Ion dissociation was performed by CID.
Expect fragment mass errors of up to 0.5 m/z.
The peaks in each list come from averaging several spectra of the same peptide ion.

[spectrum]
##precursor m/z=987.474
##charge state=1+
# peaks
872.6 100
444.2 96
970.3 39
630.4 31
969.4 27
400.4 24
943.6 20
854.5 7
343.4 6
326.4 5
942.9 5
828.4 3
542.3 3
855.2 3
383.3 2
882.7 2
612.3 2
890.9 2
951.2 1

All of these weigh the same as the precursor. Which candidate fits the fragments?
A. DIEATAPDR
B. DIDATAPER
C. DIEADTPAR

The peptide is DIEADTPAR (C). Matched b and y ions stand at 2 for A, 1 for B and 4 for C.

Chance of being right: 98%
Peaks accounted for: {"444.2": "y4", "630.4": "y6", "872.6": "y8", "969.4": "prec-18"}